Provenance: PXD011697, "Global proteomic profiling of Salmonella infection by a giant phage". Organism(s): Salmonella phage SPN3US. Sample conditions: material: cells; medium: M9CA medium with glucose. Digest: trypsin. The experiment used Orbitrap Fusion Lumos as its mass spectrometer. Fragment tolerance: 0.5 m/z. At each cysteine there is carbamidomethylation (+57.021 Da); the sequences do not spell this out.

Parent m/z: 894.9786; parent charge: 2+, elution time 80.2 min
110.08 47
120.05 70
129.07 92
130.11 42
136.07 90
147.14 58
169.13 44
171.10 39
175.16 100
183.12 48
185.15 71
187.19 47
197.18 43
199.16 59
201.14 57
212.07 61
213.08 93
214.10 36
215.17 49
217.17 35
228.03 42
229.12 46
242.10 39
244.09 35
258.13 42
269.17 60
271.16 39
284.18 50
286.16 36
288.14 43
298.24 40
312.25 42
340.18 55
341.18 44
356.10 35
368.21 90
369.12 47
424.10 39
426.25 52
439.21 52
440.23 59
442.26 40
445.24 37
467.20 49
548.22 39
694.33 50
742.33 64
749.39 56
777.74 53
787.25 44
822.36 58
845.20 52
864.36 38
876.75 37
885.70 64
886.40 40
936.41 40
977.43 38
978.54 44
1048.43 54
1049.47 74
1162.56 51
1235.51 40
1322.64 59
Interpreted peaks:
175.16: y1 +R
749.39: y6
864.36: y7 +D
977.43: y8 +I
197.18: b2 +VP
312.25: b3 +N(+0.98)
169.13: a2
284.18: a3
885.70: parent-H2O++
120.05: F immonium
What it could be:
1) VPN(+0.98)GVSGTVIDVQVFTR, probability 25%
Precursor neutral mass: 1787.943 Da